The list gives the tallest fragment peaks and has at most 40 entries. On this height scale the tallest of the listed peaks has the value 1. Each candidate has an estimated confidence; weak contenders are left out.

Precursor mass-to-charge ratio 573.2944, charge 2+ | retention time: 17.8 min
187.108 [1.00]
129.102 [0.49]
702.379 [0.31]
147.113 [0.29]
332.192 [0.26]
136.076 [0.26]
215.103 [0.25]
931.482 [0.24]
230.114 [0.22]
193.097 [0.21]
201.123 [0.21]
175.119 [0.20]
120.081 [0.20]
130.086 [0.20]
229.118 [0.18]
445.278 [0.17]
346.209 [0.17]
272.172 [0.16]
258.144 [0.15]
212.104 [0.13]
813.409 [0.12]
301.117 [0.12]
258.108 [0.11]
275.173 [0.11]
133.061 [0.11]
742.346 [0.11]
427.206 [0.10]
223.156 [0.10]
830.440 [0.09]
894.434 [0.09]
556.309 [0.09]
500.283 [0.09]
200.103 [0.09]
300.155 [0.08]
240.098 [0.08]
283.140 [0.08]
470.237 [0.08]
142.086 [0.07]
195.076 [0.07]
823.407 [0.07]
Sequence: DVTQEQLGGAK (99%)
Mods: none | Molecular formula: C47H80N14O19 | Calculated monoisotopic mass: 1144.5724 Da | Mass error: +1.6 ppm | Intensity explained: 63% | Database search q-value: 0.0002 | Protein match: Propionyl-CoA carboxylase beta chain, mitochondrial (Pccb, Q99MN9) | Position in protein: 240-250 | Precursor neutral mass: 1144.574 Da | Order taken from the database: D1-V2, E5-Q6, G9-A10
Ion assignments: 187.108 is a2, 129.102 is y1-H2O, 702.379 is y7, 147.113 is y1, 332.192 is y4, 215.103 is b2, 931.482 is y9, 230.114 is int TQ, 201.123 is y2-NH3, 130.086 is y1-NH3, 445.278 is y5, 258.144 is y3-NH3, 212.104 is int TQ-H2O, 813.409 is y8-NH3, 258.108 is int QE, 275.173 is y3, 830.440 is y8, 556.309 is y6-NH3, 240.098 is int QE-H2O

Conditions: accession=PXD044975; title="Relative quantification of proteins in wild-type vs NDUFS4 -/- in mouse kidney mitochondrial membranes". Species of origin: Mus musculus. Conditions of this sample: material: kidney mitochondrial membranes; genotype: wild type; health: healthy; time: age 4-5 weeks. Peptides were generated by digestion with trypsin. Instrument: Q Exactive HF, HCD.